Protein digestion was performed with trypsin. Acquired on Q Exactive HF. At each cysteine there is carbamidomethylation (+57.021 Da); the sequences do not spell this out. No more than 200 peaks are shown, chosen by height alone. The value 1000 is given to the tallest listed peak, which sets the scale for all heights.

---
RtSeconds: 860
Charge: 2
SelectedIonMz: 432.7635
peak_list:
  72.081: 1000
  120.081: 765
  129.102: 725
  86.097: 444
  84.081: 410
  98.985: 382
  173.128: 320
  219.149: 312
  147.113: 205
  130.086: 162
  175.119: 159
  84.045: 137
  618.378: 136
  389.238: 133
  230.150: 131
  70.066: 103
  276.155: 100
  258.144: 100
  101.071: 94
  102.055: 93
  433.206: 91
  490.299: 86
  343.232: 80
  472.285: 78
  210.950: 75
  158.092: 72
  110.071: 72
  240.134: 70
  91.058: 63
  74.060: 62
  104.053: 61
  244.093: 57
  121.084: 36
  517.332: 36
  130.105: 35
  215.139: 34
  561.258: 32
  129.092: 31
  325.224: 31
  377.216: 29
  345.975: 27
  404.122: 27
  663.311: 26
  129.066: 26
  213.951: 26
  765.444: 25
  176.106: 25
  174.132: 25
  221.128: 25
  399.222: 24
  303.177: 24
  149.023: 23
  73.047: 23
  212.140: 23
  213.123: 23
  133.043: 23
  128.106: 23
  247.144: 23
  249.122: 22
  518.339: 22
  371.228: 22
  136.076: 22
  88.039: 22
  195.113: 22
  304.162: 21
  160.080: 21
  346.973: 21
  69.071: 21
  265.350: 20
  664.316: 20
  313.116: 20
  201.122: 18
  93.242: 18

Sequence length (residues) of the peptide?
7 amino acid residues.

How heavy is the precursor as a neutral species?
863.512 Da [(m/z − 1.00728) × 2].

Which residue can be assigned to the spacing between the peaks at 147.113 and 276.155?
The match is glutamate (E): gap 129.042, residue mass 129.043.

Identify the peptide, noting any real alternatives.
VFTKIEK
Reliability: high

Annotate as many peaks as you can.
immonium V	72.081
immonium T	74.060
immonium E-H2O	84.045
immonium K-NH3	84.081
immonium L/I	86.097
immonium E	102.055
immonium F	120.081
immonium F isotope	121.084
y1-H2O	129.102
y1-NH3	130.086
y1-H2O isotope	130.105
y1	147.113
internal TK-H2O	212.140
a2	219.149
internal FT-CO	221.128
internal TK	230.150
b2	247.144
internal FT	249.122
y2-H2O	258.144
y2	276.155
internal TKI-H2O	325.224
internal TKI	343.232
y3-H2O	371.228
internal FTK	377.216
y3	389.238
internal FTKI	490.299
y4	517.332
y4 isotope	518.339
y5	618.378
y6	765.444

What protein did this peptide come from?
Glutathione reductase (HYPDE_31063, N0B6N3, Hyphomicrobium denitrificans), residues 232 to 238.

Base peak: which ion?
It is immonium V at m/z 72.081: the immonium ion of valine.

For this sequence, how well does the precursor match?
Calculation gives m/z 432.7631, hence an error of +0.9 ppm.